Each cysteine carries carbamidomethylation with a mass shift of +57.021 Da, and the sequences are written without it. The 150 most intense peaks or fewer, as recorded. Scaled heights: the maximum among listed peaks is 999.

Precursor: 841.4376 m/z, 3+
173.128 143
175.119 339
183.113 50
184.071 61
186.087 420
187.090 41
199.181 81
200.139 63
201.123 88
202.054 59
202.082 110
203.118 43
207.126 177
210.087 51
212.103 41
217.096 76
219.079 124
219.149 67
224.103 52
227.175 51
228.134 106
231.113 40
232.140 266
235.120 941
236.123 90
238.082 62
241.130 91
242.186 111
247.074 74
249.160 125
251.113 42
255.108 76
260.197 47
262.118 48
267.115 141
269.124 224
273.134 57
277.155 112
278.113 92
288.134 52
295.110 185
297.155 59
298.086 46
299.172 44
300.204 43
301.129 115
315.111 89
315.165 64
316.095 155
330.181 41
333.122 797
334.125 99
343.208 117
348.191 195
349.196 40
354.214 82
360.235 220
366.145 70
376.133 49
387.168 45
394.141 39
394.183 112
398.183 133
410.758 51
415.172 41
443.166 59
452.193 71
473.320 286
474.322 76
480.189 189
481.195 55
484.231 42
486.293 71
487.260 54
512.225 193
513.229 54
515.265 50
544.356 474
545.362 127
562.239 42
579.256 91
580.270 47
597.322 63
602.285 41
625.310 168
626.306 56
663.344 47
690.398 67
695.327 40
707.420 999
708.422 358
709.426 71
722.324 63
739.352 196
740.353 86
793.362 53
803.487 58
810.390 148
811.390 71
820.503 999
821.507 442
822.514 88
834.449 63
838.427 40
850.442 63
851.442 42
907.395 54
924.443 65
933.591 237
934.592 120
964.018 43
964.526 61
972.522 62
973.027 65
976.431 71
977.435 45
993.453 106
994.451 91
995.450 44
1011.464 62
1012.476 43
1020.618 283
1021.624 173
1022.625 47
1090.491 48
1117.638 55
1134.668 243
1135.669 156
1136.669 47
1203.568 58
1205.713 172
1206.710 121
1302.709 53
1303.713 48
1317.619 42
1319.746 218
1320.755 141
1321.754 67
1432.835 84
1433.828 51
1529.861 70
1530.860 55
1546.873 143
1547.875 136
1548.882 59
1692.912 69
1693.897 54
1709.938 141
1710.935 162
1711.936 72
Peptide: NAM(ox)FVPHYNLNANSIIYALKGR
P(correct): 0.50
Runners-up: NAM(ox)FVPHYNLNANSILYALKGR (confidence 0.50)
I/L variants: identical fragment masses.
Precursor neutral mass: 2521.291 Da
Peak identities for the leading candidate: 173.13 (int. SI-CO), 175.12 (y1), 183.11 (int. SI-H2O), 184.07 (int. NS-H2O), 186.09 (b2), 187.09 (b2 iso1), 199.18 (int. II-CO), 200.14 (int. NL-CO), 201.12 (int. SI), 202.08 (int. NS), 207.13 (int. PH-CO), 219.08 (int. AM(ox)), 227.18 (int. II), 228.13 (int. NL), 232.14 (y2), 235.12 (int. PH), 236.12 (int. PH iso1), 242.19 (int. LK), 249.16 (int. IY-CO), 267.12 (int. M(ox)F-CO), 269.12 (b3-CH4SO), 273.13 (int. HY-CO), 277.16 (int. IY), 278.11 (int. YN), 295.11 (int. M(ox)F), 297.16 (int. NSI-H2O), 299.17 (int. LNA), 301.13 (int. HY), 315.11 (b3-H2O), 315.17 (int. NSI), 316.10 (b3-NH3), 333.12 (b3), 334.13 (b3 iso1), 343.21 (y3-NH3), 348.19 (int. IYA), 349.20 (int. IYA iso1), 354.21 (y6 2+), 360.24 (y3), 366.15 (int. AM(ox)F), 398.18 (b7-H2O 2+), 410.76 (y7 2+), 415.17 (int. HYN), 452.19 (a4), 473.32 (y4), 474.32 (y4 iso1), 480.19 (b4), 481.20 (b4 iso1), 512.23 (int. PHYN), 513.23 (int. PHYN iso1), 515.27 (b5-CH4SO), 544.36 (y5), 545.36 (y5 iso1), 562.24 (b5-NH3), 579.26 (b5), 602.29 (b10 2+), 625.31 (int. PHYNL), 690.40 (y6-NH3), 707.42 (y6), 708.42 (y6 iso1), 709.43 (y6 iso2), 739.35 (int. PHYNLN), 740.35 (int. PHYNLN iso1), 803.49 (y7-NH3), 820.50 (y7), 821.51 (y7 iso1), 822.51 (y7 iso2), 933.59 (y8), 934.59 (y8 iso1), 964.02 (y17-NH3 2+), 964.53 (y17-NH3 2+ iso1), 972.52 (y17 2+), 973.03 (y17 2+ iso1), 976.43 (b8), 977.44 (b8 iso1), 1020.62 (y9), 1021.62 (y9 iso1), 1022.63 (y9 iso2), 1090.49 (b9), 1117.64 (y10-NH3), 1134.67 (y10), 1135.67 (y10 iso1), 1136.67 (y10 iso2), 1203.57 (b10), 1205.71 (y11), 1206.71 (y11 iso1), 1302.71 (y12-NH3), 1303.71 (y12-NH3 iso1), 1317.62 (b11), 1319.75 (y12), 1320.76 (y12 iso1), 1321.75 (y12 iso2), 1432.84 (y13), 1433.83 (y13 iso1), 1529.86 (y14-NH3), 1530.86 (y14-NH3 iso1), 1546.87 (y14), 1547.88 (y14 iso1), 1548.88 (y14 iso2), 1692.91 (y15-NH3), 1709.94 (y15), 1710.94 (y15 iso1), 1711.94 (y15 iso2)

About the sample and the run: The protease used was trypsin. Fragmentation | HCD.